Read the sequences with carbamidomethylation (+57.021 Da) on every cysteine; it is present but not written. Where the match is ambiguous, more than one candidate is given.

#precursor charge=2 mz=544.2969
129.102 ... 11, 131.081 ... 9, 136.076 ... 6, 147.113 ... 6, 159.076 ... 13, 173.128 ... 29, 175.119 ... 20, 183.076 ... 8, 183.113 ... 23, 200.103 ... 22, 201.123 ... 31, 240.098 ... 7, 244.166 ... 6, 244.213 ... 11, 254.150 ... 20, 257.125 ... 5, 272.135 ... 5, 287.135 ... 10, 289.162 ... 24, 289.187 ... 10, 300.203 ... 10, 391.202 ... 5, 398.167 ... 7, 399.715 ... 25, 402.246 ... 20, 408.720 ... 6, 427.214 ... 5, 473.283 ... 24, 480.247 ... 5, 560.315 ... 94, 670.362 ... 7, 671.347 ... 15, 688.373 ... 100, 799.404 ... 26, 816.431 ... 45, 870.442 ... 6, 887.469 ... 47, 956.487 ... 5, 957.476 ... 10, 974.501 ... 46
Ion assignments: 175.119 y1 +R; 289.162 y2 +N; 402.246 y3 +I; 473.283 y4 +A; 560.315 y5 +S; 688.373 y6 +Q; 816.431 y7 +Q; 408.720 y7 2+; 887.469 y8 +A; 974.501 y9 +S; 201.123 b2 +LS; 272.135 y2-NH3; 670.362 y6-H2O; 671.347 y6-NH3; 799.404 y7-NH3; 399.715 y7-H2O 2+; 870.442 y8-NH3; 956.487 y9-H2O; 957.476 y9-NH3; 183.113 b2-H2O; 254.150 b3-H2O; 173.128 a2; 244.166 a3; 131.081 int. SA-CO; 159.076 int. SA; 200.103 int. AQ; 257.125 int. QQ; 287.135 int. SAQ
Call: LSAQQSAINR (99%)
Molecular formula: C44H78N16O16
Calculated monoisotopic mass: 1086.5782 Da
Backbone bonds with an ion: 9 of 9
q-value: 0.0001
Measured neutral mass: 1086.579 Da
Stretches of unproven order: none

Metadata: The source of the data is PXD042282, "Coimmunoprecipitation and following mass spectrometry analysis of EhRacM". Origin (species): Entamoeba histolytica HM-1:IMSS. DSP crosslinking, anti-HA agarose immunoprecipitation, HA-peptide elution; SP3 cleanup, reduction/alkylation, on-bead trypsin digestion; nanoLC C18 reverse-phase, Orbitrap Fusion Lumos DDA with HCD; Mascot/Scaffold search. Sample details: strain: HM-1:IMSS; material: trophozoites; genotype: empty vector (pEhEx-HA mock); treatment: DSP crosslinking; medium: BIS medium; extract: anti-HA co-immunoprecipitation eluate. Proteolytic enzyme: trypsin. Instrument: Orbitrap Fusion Lumos.